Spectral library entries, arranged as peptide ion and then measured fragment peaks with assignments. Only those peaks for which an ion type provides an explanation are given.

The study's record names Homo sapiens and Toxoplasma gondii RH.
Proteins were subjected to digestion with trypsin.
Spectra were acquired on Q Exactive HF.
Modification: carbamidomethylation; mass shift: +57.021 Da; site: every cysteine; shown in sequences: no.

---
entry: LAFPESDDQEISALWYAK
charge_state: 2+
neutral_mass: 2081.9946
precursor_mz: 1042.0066
mzs: [120.081, 129.103, 130.087, 136.076, 147.113, 157.134, 159.092, 185.129, 199.108, 201.124, 218.150, 227.103, 235.108, 243.135, 245.129, 258.111, 322.152, 350.149, 381.218, 429.162, 544.190, 567.294, 680.367, 751.426, 838.438, 876.409, 951.527, 1191.619, 1208.627, 1323.648]
intensities: [178, 60, 34, 65, 72, 40, 64, 78, 76, 86, 78, 136, 41, 51, 72, 37, 53, 72, 227, 147, 233, 650, 513, 168, 1000, 596, 347, 381, 439, 859]
assignment: ["Imm-F", "y1-H2O", "y1-NH3", "Imm-Y", "y1", "a2", "Imm-W", "b2", "internal-PE-CO", "y2-NH3", "y2", "internal-PE", "internal-YA", "internal-EI", "internal-FP", "internal-QE", "internal-WY-CO", "internal-WY", "y3", "internal-PESD", "internal-PESDD", "y4", "y5", "y6", "y7", "y15 2+", "y8", "y10-NH3", "y10", "y11"]
ID confidence: 99%